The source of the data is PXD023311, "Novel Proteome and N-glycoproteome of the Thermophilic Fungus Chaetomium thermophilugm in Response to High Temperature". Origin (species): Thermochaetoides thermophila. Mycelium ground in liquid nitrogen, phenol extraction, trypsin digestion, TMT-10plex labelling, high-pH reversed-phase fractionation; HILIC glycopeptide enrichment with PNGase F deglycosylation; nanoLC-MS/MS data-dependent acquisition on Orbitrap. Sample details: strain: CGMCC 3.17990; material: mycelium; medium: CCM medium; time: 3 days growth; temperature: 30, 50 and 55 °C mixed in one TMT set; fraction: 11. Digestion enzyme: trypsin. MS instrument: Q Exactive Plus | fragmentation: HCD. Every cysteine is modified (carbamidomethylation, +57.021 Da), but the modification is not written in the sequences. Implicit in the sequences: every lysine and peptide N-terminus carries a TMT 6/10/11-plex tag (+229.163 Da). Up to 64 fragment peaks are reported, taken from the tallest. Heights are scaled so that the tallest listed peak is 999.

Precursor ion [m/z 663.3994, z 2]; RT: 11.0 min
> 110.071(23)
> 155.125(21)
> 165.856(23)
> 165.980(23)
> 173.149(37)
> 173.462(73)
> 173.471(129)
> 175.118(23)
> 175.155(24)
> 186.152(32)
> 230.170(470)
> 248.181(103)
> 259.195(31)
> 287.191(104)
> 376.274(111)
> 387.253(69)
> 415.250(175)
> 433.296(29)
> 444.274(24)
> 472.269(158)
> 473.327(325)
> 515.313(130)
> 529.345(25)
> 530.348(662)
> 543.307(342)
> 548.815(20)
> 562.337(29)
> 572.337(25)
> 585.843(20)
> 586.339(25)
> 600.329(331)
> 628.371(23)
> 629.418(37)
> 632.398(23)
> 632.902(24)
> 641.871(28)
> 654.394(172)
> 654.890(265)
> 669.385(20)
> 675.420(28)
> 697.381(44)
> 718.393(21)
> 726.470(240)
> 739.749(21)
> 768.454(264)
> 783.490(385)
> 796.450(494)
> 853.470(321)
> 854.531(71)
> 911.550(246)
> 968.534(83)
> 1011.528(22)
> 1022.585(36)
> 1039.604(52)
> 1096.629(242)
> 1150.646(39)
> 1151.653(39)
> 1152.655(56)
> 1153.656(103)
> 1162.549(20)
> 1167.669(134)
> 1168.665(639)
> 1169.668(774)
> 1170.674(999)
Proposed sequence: GQGAGPVGPK, 0.99
Chemical formula: C53[13C]8H102N14[15N]2O16; Theoretical neutral mass: 1324.7869 Da; Precursor error: -2.0 ppm; Explained intensity: 58%; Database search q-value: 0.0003; Protein: J domain-containing protein (CTHT_0059260, G0SD80); Residues: 289-298; Protein's organism: Chaetomium thermophilum; Order taken from the database: none
Labelled peaks: 230.170 is whole tag, 259.195 is a1, 287.191 is b1, 376.274 is y1, 387.253 is a2, 415.250 is b2, 444.274 is a3, 472.269 is b3, 473.327 is y2, 515.313 is a4, 530.348 is y3, 543.307 is b4, 572.337 is a5, 600.329 is b5, 629.418 is y4, 654.394 is precursor-H2O^2+, 654.890 is precursor-NH3^2+, 669.385 is a6, 697.381 is b6, 726.470 is y5, 768.454 is a7, 783.490 is y6, 796.450 is b7, 853.470 is b8, 854.531 is y7, 911.550 is y8, 1022.585 is y9-NH3, 1039.604 is y9